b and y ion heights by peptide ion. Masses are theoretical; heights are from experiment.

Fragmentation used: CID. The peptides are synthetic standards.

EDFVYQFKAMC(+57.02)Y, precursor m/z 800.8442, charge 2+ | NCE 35
245.077 2 b2
342.112 37 y2
392.145 15 b3
473.152 26 y3
474.209 5 y7++
491.214 20 b4
529.253 2 b8++
544.189 8 y4
555.741 6 y8++
564.772 2 b9++
605.275 3 y9++
630.292 9 b10++
654.277 22 b5
672.284 46 y5
678.809 7 y10++
710.307 47 b11++
736.323 3 y11++
782.336 31 b6
819.353 46 y6
929.404 36 b7
947.411 42 y7
1057.499 9 b8
1110.475 100 y8
1128.536 19 b9
1209.543 12 y9
1259.577 68 b10
1356.612 2 y10
1419.607 3 b11

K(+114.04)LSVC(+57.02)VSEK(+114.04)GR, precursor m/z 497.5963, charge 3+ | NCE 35
175.119 2 y1
232.140 20 y2
237.643 2 y3++
271.668 2 b4++
302.164 4 y4++
345.680 47 y5++
351.684 12 b5++
356.229 17 b2
395.214 15 y6++
401.218 10 b6++
443.261 6 b3
444.734 21 b7++
474.278 39 y3
475.230 23 y7++
524.764 4 y8++
542.330 16 b4
568.280 33 y9++
603.321 42 y4
624.822 5 y10++
630.324 17 b9++
658.835 5 b10++
690.353 100 y5
702.360 36 b5
789.421 16 y6
801.429 20 b6
888.461 3 b7
949.452 1 y7
1017.503 2 b8

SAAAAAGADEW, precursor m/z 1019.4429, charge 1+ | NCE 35
372.188 3 b5
443.225 9 b6
500.246 9 b7
571.283 20 b8
577.225 11 y5
648.262 40 y6
686.310 27 b9
719.299 28 y7
790.337 14 y8
815.353 100 b10
861.374 15 y9

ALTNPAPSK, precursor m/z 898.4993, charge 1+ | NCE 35
286.176 4 b3
331.198 54 y3
400.219 3 b4
402.235 4 y4
497.272 6 b5
499.287 100 y5
568.309 33 b6
613.330 21 y6
665.362 3 b7
714.378 31 y7
752.394 10 b8
827.462 4 y8

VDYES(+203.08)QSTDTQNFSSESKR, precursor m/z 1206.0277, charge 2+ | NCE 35
390.246 9 y3
507.209 2 b4
519.289 5 y4
606.321 8 y5
693.353 23 y6
743.842 2 y13++
807.871 2 y14++
840.421 14 y7
952.927 8 y15++
954.464 20 y8
1017.448 3 y16++
1082.522 22 y9
1098.980 81 y17++
1183.570 100 y10
1298.597 19 y11
1399.645 14 y12
1486.677 26 y13
1614.735 4 y14

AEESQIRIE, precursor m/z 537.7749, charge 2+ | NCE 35
201.087 42 b2
261.145 34 y2
330.130 19 b3
373.214 2 y6++
407.706 15 b7++
417.162 100 b4
437.735 15 y7++
464.248 30 b8++
502.256 2 y8++
530.330 63 y4
545.220 7 b5
658.304 54 b6
745.420 40 y6
814.405 57 b7
874.463 38 y7
927.489 24 b8

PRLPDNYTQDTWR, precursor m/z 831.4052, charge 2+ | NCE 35
254.161 7 b2
361.198 3 y2
367.245 5 b3
462.246 64 y3
464.298 1 b4
577.273 4 y4
579.325 87 b5
600.786 1 b10++
648.286 2 y10++
651.310 1 b11++
693.368 5 b6
705.331 5 y5
744.349 2 b12++
782.879 5 y12++
806.379 5 y6
856.431 4 b7
957.479 2 b8
969.442 7 y7
1083.485 100 y8
1085.537 8 b9
1198.512 3 y9
1200.564 92 b10
1295.565 26 y10
1301.612 4 b11
1408.649 14 y11
1487.691 7 b12